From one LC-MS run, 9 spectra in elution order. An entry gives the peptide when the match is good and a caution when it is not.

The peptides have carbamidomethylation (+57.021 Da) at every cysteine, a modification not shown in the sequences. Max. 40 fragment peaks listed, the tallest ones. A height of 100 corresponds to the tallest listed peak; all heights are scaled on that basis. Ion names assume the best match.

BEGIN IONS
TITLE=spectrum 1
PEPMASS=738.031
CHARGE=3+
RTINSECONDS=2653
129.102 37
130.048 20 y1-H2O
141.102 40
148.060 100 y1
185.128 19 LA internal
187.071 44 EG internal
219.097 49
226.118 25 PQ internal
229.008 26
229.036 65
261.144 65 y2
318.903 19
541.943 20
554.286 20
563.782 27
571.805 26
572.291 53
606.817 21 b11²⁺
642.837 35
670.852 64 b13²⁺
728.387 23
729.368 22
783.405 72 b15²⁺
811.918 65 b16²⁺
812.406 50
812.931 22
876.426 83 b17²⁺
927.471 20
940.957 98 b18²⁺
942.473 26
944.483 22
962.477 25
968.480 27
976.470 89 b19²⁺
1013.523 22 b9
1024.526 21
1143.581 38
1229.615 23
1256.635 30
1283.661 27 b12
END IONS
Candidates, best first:
- KEREGTLAQQAAGPQGEEALE	very strong

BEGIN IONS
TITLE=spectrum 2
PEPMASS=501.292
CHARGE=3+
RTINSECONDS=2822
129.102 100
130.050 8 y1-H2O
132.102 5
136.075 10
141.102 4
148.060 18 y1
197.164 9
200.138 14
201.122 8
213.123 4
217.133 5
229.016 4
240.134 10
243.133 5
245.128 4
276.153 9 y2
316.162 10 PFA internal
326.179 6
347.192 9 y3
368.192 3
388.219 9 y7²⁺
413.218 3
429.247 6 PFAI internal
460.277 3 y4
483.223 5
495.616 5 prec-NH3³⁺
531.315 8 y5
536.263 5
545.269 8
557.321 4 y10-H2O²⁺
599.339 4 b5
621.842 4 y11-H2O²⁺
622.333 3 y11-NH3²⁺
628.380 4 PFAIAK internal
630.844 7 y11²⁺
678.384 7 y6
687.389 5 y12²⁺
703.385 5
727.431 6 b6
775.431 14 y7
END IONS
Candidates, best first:
- KIEVEKPFAIAKE	very strong

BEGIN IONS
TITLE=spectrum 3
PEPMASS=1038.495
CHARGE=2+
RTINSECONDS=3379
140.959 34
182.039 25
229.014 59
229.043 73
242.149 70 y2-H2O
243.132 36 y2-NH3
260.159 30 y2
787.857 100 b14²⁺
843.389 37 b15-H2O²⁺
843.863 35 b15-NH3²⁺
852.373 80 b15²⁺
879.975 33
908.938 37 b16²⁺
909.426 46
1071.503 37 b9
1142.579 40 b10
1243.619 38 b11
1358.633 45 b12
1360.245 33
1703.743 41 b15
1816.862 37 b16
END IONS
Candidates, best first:
- KVQAQHDYTATDTDELQL	strong

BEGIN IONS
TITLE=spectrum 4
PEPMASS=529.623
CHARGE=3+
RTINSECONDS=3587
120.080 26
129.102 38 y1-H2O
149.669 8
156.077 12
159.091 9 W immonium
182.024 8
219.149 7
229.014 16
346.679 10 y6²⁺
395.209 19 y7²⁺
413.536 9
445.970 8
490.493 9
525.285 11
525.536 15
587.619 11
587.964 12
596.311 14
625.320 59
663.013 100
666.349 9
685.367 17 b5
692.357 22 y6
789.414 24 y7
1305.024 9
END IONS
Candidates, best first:
- KIQEWIPPSTPYK	strong

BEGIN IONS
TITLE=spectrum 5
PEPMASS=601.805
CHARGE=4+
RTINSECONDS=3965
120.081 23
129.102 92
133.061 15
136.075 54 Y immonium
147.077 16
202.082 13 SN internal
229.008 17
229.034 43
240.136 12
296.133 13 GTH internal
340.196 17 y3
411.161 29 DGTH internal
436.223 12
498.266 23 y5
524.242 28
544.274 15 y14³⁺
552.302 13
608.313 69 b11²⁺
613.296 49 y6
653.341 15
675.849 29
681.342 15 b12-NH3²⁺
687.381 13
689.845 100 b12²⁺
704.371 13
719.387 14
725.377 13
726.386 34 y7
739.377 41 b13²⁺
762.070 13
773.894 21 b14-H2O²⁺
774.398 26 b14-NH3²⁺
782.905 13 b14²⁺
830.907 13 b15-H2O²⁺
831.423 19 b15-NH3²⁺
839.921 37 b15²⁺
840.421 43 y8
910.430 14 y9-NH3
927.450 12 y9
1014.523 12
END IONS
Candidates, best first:
- KPYSSGGPRVWYVSNIDGTHIA	strong

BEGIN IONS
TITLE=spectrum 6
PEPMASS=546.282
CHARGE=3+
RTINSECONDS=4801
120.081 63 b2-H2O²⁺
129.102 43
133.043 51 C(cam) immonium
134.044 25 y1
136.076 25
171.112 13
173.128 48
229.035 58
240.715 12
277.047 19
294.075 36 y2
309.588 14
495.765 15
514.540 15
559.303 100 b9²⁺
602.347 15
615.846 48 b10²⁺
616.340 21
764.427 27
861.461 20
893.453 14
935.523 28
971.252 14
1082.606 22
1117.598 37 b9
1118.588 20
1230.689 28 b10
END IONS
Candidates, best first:
- KQTFERLVDIICD	strong

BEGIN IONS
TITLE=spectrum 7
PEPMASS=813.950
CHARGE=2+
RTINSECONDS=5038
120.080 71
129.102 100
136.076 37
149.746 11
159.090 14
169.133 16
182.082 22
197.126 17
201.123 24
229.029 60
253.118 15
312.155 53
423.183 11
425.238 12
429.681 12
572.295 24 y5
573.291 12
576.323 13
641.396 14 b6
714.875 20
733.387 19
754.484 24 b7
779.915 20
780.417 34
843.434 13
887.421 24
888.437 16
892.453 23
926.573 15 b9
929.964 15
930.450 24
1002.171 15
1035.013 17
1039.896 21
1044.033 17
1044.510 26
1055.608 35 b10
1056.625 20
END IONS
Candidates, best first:
- KQLSALIATEPVDIE	strong

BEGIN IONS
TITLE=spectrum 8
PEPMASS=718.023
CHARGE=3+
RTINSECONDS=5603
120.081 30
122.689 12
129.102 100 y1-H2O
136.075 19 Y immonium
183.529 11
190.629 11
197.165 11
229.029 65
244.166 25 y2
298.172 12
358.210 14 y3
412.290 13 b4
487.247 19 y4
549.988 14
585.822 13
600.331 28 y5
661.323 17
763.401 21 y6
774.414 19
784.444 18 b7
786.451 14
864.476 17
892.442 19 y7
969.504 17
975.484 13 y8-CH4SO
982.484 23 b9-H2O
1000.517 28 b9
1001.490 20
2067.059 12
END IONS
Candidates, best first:
- KGIIWGEDTLM[Oxidation]EYLENPK	very strong

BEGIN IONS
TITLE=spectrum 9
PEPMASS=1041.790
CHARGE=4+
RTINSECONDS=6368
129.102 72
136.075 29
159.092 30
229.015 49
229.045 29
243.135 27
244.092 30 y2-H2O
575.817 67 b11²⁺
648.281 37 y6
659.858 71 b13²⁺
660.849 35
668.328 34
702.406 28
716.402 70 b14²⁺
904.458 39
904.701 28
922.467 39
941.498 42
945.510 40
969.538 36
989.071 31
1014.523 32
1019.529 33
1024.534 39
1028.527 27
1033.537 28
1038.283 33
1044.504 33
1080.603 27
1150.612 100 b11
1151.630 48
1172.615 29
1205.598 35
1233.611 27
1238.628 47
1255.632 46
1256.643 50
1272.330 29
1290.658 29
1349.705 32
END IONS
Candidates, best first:
- KAVDHINSTIAPALISSGLSVVEQEKLDNLMLELDGTEN	weak

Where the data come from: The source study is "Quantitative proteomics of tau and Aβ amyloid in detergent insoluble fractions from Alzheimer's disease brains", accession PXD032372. Origin (species): Homo sapiens. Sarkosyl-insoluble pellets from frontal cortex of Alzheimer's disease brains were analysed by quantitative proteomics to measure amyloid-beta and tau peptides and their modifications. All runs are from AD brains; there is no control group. Conditions of this sample: material: frontal cortex; clinical group: Alzheimer's disease. The sample was digested using Lys-N. Data were collected with HCD fragmentation on Orbitrap Eclipse.